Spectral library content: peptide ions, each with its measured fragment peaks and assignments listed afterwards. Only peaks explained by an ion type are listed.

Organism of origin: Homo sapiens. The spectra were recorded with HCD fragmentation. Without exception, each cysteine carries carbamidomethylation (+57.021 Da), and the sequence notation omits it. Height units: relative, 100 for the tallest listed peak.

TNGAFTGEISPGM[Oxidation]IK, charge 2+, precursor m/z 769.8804
120.081	50	immonium F
129.066	14	int GA
129.102	10	y1-H2O+
147.113	9	y1+
172.072	14	int NG
198.088	9	b2-H2O+
199.072	7	b2-NH3+
216.098	48	b2+
221.129	8	int FT-CO
243.109	16	int NGA
249.124	12	int FT
255.109	21	b3-H2O+
256.093	10	b3-NH3+
260.197	9	y2+
273.120	100	b3+
288.120	8	int TGE
300.155	8	int GEI
302.117	24	int PGM[Oxidation]
316.162	16	a4+
326.146	17	b4-H2O+
327.130	21	b4-NH3+
344.157	23	b4+
389.149	8	int SPGM[Oxidation]
415.201	11	int PGM[Oxidation]I
497.309	81	y5-CH4SO+
561.308	84	y5+
584.341	39	y6-CH4SO+
648.340	44	y6+
697.426	13	y7-CH4SO+
761.425	15	y7+
883.492	29	y9-CH4SO+
947.489	24	y9+
984.538	25	y10-CH4SO+
1048.537	19	y10+
1131.607	15	y11-CH4SO+
1195.605	8	y11+
Assignment confidence: 99%